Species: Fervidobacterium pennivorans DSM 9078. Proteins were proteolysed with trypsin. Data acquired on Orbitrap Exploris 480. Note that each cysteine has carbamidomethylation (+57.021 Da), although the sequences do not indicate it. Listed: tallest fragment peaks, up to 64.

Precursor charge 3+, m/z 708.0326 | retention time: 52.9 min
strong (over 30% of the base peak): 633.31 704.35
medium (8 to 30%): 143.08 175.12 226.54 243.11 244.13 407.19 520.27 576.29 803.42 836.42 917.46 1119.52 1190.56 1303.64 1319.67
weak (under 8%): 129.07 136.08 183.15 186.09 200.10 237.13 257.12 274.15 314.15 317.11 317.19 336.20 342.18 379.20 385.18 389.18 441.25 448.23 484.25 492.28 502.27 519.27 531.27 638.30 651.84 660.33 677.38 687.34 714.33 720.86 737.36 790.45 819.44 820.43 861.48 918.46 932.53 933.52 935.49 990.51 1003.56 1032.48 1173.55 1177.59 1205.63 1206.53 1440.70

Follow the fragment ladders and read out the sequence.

The precursor has m/z 708.0326 and charge 3+, which gives a neutral mass of 2121.076 Da.

y ladder as read from the C-terminus, with water plus a proton (19.018) as the base:
y1 175.12: +156.10 = R
y3 317.19: +142.07 = possibly A + A
y4 448.23: +131.04 = M
y5 519.27: +71.04 = A
y6 576.29: +57.02 = G
y7 633.31: +57.02 = G
y8 704.35: +71.04 = A
y9 803.42: +99.07 = V
y10 917.46: +114.04 = N
y11 1032.48: +115.02 = D
y12 1119.52: +87.04 = S
y13 1190.56: +71.04 = A
y14 1303.64: +113.08 = L/I
y15 1440.70: +137.06 = H
Step from the final y ion to the whole peptide (MH+): 681.38 = an unassigned stretch

With a proton (1.007) as the starting point, the b ladder from the N-terminus reads:
b2 143.08: +142.07 = possibly A + A
b3 200.10: +57.02 = G
b4 257.12: +57.02 = G
b5 385.18: +128.06 = Q
b6 484.25: +99.07 = V
b? 819.44: +335.19 = an unassigned stretch
b? 932.53: +113.09 = L/I
b? 1003.56: +71.03 = A
b? 1205.63: +202.07 = possibly A + M, or D + S
b? 1319.67: +114.04 = N

The complement of y 1440.70 lies 198.14 from b 484.25: possibly V + V

Reading, N- to C-terminus: [142.07]GGQV[198.14]HLASDNVAGGAM[142.07]R (unresolved stretches are given as masses). L stands for leucine or isoleucine, which have the same mass.

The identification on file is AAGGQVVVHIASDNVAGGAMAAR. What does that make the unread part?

The gap of 142.07 is AA, calculated 142.074.
The gap of 198.14 is VV, calculated 198.137.
The gap of 142.07 is AA, calculated 142.074.
The peptide's calculated mass is 2121.075 Da.

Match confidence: 0.99
Fragment ions:
  129.07 int AG
  143.08 b2
  175.12 y1
  186.09 int GQ
  200.10 b3
  237.13 int VH
  243.11 int GGQ
  257.12 b4
  314.15 int AGGQ
  317.11 int SDN
  317.19 y3
  336.20 int VVH
  342.18 int GGQV
  385.18 b5
  448.23 y4
  484.25 b6
  519.27 y5
  576.29 y6
  633.31 y7
  660.33 b14++
  704.35 y8
  720.86 y15++
  803.42 y9
  819.44 b9
  917.46 y10
  932.53 b10
  990.51 y21++
  1003.56 b11
  1032.48 y11
  1119.52 y12
  1190.56 y13
  1205.63 b13
  1303.64 y14
  1319.67 b14
  1440.70 y15